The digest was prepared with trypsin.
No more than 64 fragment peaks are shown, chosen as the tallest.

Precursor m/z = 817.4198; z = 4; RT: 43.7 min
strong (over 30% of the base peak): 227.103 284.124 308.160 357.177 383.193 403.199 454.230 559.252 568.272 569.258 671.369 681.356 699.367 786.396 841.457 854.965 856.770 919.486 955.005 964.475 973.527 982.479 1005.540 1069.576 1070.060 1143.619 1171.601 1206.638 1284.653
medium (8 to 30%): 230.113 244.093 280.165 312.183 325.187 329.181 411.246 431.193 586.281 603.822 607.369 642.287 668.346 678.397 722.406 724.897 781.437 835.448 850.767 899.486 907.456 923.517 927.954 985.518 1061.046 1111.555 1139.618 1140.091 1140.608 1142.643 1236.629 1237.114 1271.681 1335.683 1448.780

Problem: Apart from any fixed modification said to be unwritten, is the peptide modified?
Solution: Yes; oxidation on M25.

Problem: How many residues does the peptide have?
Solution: 29 amino acid residues.

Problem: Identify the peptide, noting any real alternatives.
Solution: QTIGADLPEGFQTAEFLLEHGLIDM(ox)IVHR
Match confidence: 99%
Competing matches: none

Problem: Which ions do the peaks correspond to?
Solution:
227.103 → internal PE
230.113 → b2
244.093 → internal GAD
284.124 → internal PEG
312.183 → y2
325.187 → b3-H2O
357.177 → internal IGAD
383.193 → b4-NH3
411.246 → y3
431.193 → internal PEGF
454.230 → b5-NH3
559.252 → internal PEGFQ
568.272 → b6-H2O
569.258 → b6-NH3
586.281 → b6
603.822 → y10²⁺
607.369 → y5-CH4SO
668.346 → y11²⁺
671.369 → y5
681.356 → b7-H2O
699.367 → b7
724.897 → y12²⁺
781.437 → y13²⁺
786.396 → y6
854.965 → y14²⁺
856.770 → y22³⁺
899.486 → y7
907.456 → b9-H2O
919.486 → y15²⁺
955.005 → y16²⁺
964.475 → b10-H2O
973.527 → y17-CH4SO²⁺
982.479 → b10
1005.540 → y17²⁺
1061.046 → y18-NH3²⁺
1069.576 → y9
1111.555 → b11-H2O
1142.643 → y10-CH4SO
1171.601 → y20²⁺
1206.638 → y10
1271.681 → y11-CH4SO
1284.653 → y22²⁺
1335.683 → y11
1448.780 → y12

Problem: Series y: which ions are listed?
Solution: y2, y3, y5, y6, y7, y9, y10, y11, y12, y13, y14, y15, y16, y17, y20 and y22.